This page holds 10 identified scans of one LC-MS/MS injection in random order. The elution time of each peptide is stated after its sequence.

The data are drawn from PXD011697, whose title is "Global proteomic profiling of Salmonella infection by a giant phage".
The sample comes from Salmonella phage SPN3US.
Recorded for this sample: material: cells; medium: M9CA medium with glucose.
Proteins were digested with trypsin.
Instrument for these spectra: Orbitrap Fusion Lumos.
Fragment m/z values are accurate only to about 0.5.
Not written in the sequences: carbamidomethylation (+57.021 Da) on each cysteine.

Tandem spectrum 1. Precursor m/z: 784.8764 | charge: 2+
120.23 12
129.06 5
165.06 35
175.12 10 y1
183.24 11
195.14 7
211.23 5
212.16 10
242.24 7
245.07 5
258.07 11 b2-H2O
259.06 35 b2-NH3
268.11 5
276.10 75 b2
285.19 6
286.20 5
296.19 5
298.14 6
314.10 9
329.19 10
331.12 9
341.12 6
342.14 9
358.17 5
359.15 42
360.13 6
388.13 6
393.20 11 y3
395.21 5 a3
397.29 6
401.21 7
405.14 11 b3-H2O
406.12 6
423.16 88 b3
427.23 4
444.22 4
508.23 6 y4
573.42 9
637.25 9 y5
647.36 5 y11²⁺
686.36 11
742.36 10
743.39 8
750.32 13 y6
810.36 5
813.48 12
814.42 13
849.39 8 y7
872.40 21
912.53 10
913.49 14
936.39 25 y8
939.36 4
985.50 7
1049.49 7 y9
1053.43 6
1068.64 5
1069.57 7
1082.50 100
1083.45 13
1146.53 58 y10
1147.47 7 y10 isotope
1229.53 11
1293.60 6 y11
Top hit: M[Oxidation]QFPISVIEDM[Oxidation]AR
Reliability: 0.99
tR = 69.5 min

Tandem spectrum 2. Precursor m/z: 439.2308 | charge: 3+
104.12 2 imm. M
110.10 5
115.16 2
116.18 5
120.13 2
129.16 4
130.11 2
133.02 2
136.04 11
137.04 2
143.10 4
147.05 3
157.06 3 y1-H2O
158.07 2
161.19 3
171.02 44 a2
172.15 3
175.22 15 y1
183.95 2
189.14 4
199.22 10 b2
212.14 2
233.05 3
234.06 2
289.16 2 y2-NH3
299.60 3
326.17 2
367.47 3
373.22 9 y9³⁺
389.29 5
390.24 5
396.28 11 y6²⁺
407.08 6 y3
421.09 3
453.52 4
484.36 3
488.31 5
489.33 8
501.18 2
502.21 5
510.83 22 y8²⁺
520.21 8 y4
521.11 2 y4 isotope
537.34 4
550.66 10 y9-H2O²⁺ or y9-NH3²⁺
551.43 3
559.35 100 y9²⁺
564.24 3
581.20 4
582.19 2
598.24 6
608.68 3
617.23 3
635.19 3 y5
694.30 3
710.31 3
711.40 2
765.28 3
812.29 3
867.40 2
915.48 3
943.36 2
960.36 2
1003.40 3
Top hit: VVPNDRDITMR
Reliability: 0.99
tR = 39.7 min

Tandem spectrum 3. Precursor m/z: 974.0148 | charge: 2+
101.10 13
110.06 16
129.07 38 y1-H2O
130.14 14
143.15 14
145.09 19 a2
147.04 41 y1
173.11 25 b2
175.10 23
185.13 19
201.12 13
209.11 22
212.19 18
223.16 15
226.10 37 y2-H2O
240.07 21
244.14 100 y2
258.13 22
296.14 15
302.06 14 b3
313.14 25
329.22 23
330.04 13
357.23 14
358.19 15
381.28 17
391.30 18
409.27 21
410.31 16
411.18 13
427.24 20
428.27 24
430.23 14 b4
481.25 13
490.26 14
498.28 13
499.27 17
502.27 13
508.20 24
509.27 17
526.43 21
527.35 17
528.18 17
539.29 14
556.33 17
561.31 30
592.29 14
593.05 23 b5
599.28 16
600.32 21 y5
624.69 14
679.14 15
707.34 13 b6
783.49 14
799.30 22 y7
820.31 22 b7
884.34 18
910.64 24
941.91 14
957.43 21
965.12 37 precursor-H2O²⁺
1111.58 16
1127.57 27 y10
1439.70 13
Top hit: TAEQYNITNIAQLKDPK
Reliability: 0.99
tR = 60.6 min

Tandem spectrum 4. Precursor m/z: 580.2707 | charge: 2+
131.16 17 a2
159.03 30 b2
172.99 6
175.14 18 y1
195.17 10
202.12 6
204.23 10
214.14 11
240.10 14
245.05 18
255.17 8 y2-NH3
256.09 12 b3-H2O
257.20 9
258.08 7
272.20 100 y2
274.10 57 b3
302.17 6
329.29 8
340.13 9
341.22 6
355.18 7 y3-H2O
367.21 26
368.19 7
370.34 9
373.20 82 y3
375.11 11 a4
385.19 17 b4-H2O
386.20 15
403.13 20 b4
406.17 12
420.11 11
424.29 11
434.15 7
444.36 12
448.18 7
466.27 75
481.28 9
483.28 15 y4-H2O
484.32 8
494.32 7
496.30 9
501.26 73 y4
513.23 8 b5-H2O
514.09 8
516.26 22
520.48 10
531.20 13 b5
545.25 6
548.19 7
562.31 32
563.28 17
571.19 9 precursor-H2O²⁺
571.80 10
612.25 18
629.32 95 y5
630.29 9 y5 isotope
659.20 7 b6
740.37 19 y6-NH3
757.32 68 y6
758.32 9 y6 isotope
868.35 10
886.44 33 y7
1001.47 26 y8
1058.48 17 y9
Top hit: TGDEQQQTPR
Reliability: 0.99
tR = 28.1 min

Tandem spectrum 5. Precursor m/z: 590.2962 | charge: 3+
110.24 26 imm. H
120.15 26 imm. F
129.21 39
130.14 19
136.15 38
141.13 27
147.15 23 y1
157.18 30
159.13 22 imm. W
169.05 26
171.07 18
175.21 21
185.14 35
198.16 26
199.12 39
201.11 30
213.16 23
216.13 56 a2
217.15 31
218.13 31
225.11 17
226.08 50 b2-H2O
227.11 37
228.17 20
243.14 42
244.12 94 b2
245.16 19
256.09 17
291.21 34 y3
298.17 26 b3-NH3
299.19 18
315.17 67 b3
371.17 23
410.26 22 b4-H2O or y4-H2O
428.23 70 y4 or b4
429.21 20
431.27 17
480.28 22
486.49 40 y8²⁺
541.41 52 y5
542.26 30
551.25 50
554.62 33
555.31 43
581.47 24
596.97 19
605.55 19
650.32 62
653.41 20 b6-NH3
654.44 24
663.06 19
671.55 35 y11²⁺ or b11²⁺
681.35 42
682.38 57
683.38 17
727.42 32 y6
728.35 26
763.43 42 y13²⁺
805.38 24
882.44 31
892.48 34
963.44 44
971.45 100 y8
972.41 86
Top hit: NEAINQQPFWLHSGK
Reliability: 0.99
tR = 58.3 min

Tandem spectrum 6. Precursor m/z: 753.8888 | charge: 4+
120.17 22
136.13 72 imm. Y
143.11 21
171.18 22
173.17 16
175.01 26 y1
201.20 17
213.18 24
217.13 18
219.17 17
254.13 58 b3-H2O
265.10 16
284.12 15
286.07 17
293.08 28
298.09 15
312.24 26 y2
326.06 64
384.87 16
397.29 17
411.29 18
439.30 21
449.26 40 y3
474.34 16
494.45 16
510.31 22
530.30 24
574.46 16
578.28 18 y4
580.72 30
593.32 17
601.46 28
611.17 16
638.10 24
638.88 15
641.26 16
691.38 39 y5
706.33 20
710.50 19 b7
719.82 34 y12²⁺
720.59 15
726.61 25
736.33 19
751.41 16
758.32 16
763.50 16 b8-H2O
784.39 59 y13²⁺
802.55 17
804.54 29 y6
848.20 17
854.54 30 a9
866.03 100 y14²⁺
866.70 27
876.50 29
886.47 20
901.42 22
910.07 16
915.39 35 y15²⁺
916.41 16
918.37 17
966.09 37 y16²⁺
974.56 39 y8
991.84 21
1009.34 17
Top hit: GTLPDLLATLSTVYEYDADGLLLEHHR
Reliability: 0.99
tR = 125.6 min

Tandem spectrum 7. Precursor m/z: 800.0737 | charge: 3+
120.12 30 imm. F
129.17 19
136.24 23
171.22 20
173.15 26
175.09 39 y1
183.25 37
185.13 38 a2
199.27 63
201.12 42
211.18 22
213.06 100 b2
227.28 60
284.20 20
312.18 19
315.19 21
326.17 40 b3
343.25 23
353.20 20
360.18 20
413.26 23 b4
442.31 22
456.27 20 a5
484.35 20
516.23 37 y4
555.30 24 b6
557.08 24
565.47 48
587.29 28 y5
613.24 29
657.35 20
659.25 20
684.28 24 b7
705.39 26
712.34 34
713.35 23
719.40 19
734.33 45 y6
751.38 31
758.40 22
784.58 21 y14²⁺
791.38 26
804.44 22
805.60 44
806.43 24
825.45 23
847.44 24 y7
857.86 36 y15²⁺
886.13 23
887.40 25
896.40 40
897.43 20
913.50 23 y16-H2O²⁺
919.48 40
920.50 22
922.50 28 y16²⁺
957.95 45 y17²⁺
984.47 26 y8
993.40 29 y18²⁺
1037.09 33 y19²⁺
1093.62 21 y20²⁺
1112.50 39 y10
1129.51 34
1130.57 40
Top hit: PDLSAAEFTLLQGAHLFAPEDR
Reliability: 0.99
tR = 102.5 min

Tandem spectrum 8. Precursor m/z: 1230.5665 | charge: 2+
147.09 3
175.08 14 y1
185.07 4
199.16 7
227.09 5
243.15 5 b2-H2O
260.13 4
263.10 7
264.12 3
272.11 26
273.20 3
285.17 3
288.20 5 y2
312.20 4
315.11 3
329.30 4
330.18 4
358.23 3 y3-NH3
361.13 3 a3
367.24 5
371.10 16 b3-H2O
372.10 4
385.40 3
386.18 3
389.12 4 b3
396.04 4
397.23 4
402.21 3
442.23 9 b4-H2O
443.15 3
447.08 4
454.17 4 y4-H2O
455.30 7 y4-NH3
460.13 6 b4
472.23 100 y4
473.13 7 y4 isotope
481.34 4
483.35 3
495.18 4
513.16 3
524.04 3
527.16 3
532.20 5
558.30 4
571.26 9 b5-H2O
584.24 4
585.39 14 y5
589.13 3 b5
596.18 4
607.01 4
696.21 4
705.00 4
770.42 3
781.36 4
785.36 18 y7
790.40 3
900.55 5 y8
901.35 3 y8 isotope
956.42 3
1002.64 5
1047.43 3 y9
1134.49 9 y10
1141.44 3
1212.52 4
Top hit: EMQAECSFTNQSFDSLIPSLR
Reliability: 0.99
tR = 89.6 min

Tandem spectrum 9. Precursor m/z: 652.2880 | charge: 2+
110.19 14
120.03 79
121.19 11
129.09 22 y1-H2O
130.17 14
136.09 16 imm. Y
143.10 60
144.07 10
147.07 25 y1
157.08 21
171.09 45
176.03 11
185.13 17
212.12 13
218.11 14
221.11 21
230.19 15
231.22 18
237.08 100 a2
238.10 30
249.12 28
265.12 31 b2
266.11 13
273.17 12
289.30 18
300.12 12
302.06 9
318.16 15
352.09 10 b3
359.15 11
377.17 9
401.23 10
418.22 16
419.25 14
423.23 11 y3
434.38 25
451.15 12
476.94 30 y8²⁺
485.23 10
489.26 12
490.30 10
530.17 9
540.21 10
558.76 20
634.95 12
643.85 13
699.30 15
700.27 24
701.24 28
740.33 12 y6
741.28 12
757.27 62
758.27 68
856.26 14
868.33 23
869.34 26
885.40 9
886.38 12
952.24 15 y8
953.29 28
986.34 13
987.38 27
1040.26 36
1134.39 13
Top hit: TYSPDSDDYLK
Reliability: 0.99
tR = 42.6 min

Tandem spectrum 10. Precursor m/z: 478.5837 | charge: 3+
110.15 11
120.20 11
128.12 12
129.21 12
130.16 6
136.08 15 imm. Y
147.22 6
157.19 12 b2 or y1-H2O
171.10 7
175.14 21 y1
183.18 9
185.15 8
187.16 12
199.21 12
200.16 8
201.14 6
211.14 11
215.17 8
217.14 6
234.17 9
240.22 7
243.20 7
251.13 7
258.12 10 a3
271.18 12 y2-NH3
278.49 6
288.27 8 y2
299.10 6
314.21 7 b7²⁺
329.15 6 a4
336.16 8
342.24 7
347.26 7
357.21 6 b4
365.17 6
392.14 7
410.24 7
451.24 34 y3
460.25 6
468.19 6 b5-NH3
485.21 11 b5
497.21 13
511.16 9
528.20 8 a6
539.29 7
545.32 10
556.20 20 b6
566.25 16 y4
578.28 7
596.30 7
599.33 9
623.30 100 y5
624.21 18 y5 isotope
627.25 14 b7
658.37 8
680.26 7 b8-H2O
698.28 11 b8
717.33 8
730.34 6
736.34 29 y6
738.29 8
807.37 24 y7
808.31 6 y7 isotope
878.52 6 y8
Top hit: VGEAQAAALGDYLR
Reliability: 0.99
tR = 64.5 min